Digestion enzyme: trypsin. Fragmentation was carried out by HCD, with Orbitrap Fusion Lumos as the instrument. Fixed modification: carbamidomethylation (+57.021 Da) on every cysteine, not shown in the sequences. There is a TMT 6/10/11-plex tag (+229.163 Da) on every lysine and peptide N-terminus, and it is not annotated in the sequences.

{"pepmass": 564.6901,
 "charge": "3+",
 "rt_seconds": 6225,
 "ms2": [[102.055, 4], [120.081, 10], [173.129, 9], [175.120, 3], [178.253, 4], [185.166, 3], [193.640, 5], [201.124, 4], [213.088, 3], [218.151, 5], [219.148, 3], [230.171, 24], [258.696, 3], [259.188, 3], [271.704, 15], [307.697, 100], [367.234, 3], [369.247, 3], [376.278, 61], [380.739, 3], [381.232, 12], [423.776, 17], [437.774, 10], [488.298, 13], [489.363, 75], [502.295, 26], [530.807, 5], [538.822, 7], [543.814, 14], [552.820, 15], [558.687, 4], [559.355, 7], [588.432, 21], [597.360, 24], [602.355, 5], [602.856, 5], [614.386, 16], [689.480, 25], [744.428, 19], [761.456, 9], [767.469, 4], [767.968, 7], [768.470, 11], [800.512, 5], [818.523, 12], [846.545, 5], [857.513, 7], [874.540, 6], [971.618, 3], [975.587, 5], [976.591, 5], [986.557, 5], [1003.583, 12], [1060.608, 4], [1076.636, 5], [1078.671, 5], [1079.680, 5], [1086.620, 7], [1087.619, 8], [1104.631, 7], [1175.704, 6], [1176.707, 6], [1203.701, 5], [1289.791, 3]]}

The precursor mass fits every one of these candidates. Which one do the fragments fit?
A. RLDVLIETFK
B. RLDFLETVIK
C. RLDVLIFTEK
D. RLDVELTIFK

Chosen: B (RLDFLETVIK). A count of matched b and y ions gives 6 for A, 20 for B, 6 for C and 7 for D.

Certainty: 99%
Assignments:
102.055 → Imm-E
120.081 → Imm-F
173.129 → internal TV-CO
193.640 → b1²⁺
201.124 → internal TV
230.171 → cleaved tag
307.697 → b3²⁺
376.278 → y1
381.232 → b4²⁺
437.774 → b5²⁺
489.363 → y2
502.295 → b6²⁺
543.814 → b7-H2O²⁺
552.820 → b7²⁺
558.687 → precursor-H2O³⁺
588.432 → y3
597.360 → y8²⁺
602.355 → b8²⁺
602.856 → b8²⁺ isotope
614.386 → b3
689.480 → y4
744.428 → b4-NH3
761.456 → b4
800.512 → y5-H2O
818.523 → y5
846.545 → a5
857.513 → b5-NH3
874.540 → b5
975.587 → a6
976.591 → a6 isotope
986.557 → b6-NH3
1003.583 → b6
1076.636 → a7
1078.671 → y7
1079.680 → y7 isotope
1086.620 → b7-H2O
1087.619 → b7-H2O isotope
1104.631 → b7
1175.704 → y8-H2O
1176.707 → y8-H2O isotope
1203.701 → b8